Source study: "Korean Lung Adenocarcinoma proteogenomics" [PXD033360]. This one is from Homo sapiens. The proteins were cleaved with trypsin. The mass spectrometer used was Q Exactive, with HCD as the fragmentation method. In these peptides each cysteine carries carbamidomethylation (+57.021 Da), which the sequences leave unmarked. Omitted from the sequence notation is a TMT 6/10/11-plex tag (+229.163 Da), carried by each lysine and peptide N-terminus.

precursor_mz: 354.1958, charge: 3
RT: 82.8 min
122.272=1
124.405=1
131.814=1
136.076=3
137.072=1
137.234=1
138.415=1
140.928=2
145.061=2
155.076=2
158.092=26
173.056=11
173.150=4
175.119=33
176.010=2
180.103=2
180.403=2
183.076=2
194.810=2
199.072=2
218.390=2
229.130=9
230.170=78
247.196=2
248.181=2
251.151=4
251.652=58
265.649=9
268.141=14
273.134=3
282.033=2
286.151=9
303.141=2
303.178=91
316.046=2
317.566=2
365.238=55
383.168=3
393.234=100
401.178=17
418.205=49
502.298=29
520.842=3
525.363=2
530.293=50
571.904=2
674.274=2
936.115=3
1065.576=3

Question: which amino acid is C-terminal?
The residue is arginine (R).

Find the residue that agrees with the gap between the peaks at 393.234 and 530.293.
The gap amounts to 137.059; the matching residue is histidine (H) at residue mass 137.059.

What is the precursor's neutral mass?
1059.566 Da; that is (m/z − 1.00728) times 3.

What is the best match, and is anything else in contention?
YHIDGAR [95%]

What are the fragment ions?
136.076 (immonium Y); 145.061 (internal DG-CO); 158.092 (y1-NH3); 173.056 (internal DG); 175.119 (y1); 229.130 (y2-NH3); 230.170 (intact tag); 251.151 (internal HI); 265.649 (b2(2+)); 286.151 (y3-NH3); 303.178 (y3); 365.238 (a1); 393.234 (b1); 401.178 (y4-NH3); 418.205 (y4); 502.298 (a2); 530.293 (b2)

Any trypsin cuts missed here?
Zero missed sites.